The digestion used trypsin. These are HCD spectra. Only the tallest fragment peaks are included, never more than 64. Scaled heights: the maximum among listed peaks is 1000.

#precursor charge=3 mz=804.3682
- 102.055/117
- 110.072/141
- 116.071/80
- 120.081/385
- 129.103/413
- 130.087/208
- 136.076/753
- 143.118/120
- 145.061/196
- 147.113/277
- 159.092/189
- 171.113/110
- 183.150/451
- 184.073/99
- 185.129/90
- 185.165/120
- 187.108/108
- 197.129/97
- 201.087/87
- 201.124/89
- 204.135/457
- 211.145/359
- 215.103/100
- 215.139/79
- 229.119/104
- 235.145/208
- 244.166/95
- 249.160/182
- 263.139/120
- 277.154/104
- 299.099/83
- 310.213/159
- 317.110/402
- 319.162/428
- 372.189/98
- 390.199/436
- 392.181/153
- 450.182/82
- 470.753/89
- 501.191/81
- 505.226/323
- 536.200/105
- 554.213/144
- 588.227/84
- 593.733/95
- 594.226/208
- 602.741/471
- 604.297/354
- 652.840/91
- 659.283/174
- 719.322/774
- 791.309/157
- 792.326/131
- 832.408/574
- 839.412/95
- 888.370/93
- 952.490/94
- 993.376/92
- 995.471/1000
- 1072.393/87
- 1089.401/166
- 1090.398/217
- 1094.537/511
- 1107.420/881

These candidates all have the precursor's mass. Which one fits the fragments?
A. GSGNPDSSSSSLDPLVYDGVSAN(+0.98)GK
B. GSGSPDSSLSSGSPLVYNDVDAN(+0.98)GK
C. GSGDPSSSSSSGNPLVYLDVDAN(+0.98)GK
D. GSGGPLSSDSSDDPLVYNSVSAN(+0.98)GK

C - GSGDPSSSSSSGNPLVYLDVDAN(+0.98)GK. Matched b and y fragment ions: 5 for A, 10 for B, 17 for C and 5 for D.

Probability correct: 99%
Fragment annotation: 147.11 [y1 +K] | 204.14 [y2 +G] | 319.16 [y3 +N(+0.98)] | 390.20 [y4 +A] | 505.23 [y5 +D] | 604.30 [y6 +V] | 719.32 [y7 +D] | 832.41 [y8 +L] | 995.47 [y9 +Y] | 1094.54 [y10 +V] | 652.84 [y12++ +PL] | 145.06 [b2 +GS] | 317.11 [b4 +GD] | 501.19 [b6 +PS] | 588.23 [b7 +S] | 993.38 [b12] | 1107.42 [b13 +N] | 129.10 [y1-H2O] | 130.09 [y1-NH3] | 187.11 [y2-NH3] | 372.19 [y4-H2O] | 184.07 [b3-H2O] | 299.10 [b4-H2O] | 1089.40 [b13-H2O] | 1090.40 [b13-NH3] | 183.15 [internal PL-CO] | 201.12 [internal LD-CO] | 211.15 [internal PL] | 215.10 [internal DV] | 229.12 [internal LD] | 235.15 [internal VY-CO] | 249.16 [internal YL-CO] | 263.14 [internal VY] | 277.15 [internal YL] | 310.21 [internal PLV] | 392.18 [internal YLD] | 136.08 [imm. Y]